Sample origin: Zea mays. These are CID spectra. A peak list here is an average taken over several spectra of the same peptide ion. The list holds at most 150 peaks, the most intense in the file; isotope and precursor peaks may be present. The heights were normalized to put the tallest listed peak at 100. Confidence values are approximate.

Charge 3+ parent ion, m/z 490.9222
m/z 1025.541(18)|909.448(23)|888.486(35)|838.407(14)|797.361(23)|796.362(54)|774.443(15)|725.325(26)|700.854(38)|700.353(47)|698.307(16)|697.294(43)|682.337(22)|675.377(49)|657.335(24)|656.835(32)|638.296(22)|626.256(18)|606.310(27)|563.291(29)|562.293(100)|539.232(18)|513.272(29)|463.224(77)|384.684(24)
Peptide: ASTWHNVLVGMQK, probability 99%
PTMs: none
Elemental formula: C65H103N19O18S
Intensity explained: 85%
Bond coverage: 9 of 12
Interpreted peaks: 463.224 y4, 513.272 y9++, 539.232 int. TWHN, 562.293 y5, 563.291 y5 isotope, 606.310 y10++, 656.835 y11++, 657.335 y11++ isotope, 675.377 y6, 697.294 b6, 698.307 b6 isotope, 700.353 y12++, 700.854 y12++ isotope, 774.443 y7, 796.362 b7, 797.361 b7 isotope, 888.486 y8, 909.448 b8, 1025.541 y9